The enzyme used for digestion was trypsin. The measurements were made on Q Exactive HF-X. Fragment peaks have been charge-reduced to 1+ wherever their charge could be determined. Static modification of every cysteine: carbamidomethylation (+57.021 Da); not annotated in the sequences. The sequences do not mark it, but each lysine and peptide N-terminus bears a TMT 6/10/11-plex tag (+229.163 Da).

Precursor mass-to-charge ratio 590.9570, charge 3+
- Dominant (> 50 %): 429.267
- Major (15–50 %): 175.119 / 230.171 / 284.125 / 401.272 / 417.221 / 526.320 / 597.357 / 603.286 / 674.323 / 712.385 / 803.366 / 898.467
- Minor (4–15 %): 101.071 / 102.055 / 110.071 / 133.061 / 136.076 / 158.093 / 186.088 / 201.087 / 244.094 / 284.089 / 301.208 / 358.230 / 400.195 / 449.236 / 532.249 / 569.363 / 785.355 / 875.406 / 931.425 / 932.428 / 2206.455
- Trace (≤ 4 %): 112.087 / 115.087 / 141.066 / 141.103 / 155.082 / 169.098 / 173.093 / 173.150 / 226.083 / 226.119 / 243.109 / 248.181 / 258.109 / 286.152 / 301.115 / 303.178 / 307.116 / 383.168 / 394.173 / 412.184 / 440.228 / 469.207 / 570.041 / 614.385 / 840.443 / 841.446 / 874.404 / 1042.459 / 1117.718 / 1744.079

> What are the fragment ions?
101.071  imm. Q
102.055  imm. E
112.087  imm. R-NH3
141.103  AP-CO internal
158.093  y1-NH3
169.098  AP internal
173.093  AE-CO internal
175.119  y1
186.088  QG internal
201.087  AE internal
226.119  GAP internal
230.171  whole tag
243.109  NQ internal
244.094  DQ internal
258.109  GAE internal
284.125  PAD internal
286.152  y2-NH3
301.115  DQG internal
301.208  b1
303.178  y2
358.230  b2
400.195  y3-NH3
401.272  a3
412.184  PADQ internal
417.221  y3
429.267  b3
469.207  PADQG internal
526.320  b4
532.249  y4
569.363  a5
597.357  b5
603.286  y5
674.323  y6
712.385  b6
785.355  y7-H2O
803.366  y7
840.443  b7
874.404  y8
931.425  y9
1042.459  y10-NH3

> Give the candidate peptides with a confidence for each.
AGAPADQGAEAADNQR
Probability: 99%

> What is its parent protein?
Coiled-coil domain-containing protein 8 (CCDC8, Q9H0W5), residues 321 to 336.